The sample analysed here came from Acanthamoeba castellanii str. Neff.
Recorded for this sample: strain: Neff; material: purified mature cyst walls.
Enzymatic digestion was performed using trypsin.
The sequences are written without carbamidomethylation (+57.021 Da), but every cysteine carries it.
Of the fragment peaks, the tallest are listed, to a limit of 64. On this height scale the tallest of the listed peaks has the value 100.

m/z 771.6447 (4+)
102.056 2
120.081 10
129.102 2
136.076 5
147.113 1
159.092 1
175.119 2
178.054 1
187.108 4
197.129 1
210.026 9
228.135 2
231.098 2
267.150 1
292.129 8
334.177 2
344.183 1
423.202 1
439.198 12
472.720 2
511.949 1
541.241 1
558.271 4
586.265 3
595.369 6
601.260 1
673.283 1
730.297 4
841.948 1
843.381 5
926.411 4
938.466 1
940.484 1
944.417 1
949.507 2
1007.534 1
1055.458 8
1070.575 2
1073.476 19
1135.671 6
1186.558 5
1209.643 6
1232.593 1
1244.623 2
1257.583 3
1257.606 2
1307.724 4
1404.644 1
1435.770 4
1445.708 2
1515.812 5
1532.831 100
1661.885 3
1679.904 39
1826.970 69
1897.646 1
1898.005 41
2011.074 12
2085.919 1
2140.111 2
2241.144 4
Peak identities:
- y1, 175.119
- y5, 595.369
- y10, 1135.671
- y12, 1307.724
- y13, 1435.770
- y14, 1532.831
- y15, 1679.904
- y16, 1826.970
- y17, 1898.005
- y17++, 949.507
- y18, 2011.074
- y19, 2140.111
- y19++, 1070.575
- y20, 2241.144
- b5, 601.260
- b6, 730.297
- b7, 843.381
- b8, 944.417
- b8++, 472.720
- b9, 1073.476
- b10, 1186.558
- b11, 1257.606
- b12, 1404.644
- y14-NH3, 1515.812
- y15-H2O, 1661.885
- y17-H2O++, 940.484
- b5-H2O++, 292.129
- b8-H2O, 926.411
- b9-H2O, 1055.458
- internal TE, 231.098
- internal EIT, 344.183
- imm(E), 102.056
- imm(F), 120.081
Peptide matches:
#1 NDKDQEITELAFFPQGDVLRGDHVIAR - 99%
PTMs: none
Monoisotopic mass: 3082.5472 Da
Precursor mass error: +0.8 ppm
Intensity explained: 83%
Backbone bonds with an ion: 14 of 26
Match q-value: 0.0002
Taxon: Acanthamoeba castellanii
Residues the ladder does not order: N1-Q5, G16-D17, V18-D22, H23-A26